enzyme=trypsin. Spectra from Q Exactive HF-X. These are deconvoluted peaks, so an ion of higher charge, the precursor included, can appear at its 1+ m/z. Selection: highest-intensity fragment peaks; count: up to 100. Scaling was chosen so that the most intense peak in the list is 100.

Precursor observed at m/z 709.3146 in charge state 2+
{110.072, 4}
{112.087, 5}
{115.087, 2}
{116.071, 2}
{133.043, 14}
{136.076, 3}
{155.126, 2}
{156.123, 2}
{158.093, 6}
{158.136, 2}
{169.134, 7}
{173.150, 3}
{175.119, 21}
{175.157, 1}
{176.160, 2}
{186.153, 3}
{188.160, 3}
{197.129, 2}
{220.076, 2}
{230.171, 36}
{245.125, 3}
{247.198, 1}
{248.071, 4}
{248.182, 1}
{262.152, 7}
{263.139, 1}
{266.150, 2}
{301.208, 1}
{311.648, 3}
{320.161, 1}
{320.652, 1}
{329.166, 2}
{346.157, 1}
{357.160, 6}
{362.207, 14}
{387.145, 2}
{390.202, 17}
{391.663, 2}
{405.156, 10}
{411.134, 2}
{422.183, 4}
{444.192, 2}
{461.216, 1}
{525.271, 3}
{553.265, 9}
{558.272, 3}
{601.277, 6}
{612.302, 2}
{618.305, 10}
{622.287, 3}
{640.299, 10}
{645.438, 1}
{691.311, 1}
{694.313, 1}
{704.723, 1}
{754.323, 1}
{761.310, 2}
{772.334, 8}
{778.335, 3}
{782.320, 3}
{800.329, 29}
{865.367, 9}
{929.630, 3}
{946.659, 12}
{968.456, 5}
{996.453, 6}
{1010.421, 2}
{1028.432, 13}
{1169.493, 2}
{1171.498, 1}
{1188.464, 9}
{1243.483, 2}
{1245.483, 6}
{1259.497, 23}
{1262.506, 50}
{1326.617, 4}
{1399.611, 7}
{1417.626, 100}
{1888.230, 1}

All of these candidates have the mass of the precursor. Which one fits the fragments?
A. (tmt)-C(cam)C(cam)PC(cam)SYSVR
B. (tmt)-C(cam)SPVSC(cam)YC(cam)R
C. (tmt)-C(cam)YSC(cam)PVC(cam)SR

C fits best.

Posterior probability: 99%
Peaks accounted for:
* 1417.626 = precursor
* 230.171 = tag ion
* 800.329 = b4
* 175.119 = y1
* 390.202 = b1
* 362.207 = a1
* 133.043 = immonium C(cam)
* 1028.432 = y8
* 405.156 = y3-NH3
* 618.305 = y5
* 640.299 = b3
* 553.265 = b2
* 865.367 = y7
* 772.334 = a4
* 262.152 = y2
* 357.160 = internal C(cam)PV
* 996.453 = b6
* 158.093 = y1-NH3
* 601.277 = y5-NH3
* 968.456 = a6
* 112.087 = immonium R-NH3
* 422.183 = y3
* 622.287 = b3-H2O
* 778.335 = y6
* 525.271 = a2
* 782.320 = b4-H2O
* 245.125 = y2-NH3
* 136.076 = immonium Y
* 444.192 = internal SC(cam)PV
* 411.134 = internal YSC(cam)
* 1010.421 = y8-H2O
* 612.302 = a3
* 761.310 = y6-NH3